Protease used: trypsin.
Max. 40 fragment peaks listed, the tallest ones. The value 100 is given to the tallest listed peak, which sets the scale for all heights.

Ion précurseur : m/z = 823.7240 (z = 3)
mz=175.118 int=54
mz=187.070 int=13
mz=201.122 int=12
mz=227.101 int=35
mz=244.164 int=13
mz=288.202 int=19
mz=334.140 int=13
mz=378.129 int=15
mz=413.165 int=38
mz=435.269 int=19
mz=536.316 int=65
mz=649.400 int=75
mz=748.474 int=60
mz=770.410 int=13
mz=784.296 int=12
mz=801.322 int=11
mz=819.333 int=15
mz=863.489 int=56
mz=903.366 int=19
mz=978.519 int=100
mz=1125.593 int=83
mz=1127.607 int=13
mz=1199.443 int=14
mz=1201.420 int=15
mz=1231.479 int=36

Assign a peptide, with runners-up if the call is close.
1) GMGQTETNPEADLFDDVITFIR (0.99)

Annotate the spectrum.
* 175.118 = y1
* 187.070 = int. AD
* 227.101 = int. PE
* 288.202 = y2
* 378.129 = int. FDD
* 413.165 = int. PEAD
* 435.269 = y3
* 536.316 = y4
* 649.400 = y5
* 748.474 = y6
* 801.322 = b8-H2O
* 819.333 = b8
* 863.489 = y7
* 978.519 = y8
* 1125.593 = y9
* 1231.479 = b12

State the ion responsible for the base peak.
The peak at m/z 978.519 is y8: the last 8 residues (DDVITFIR), charge 1+.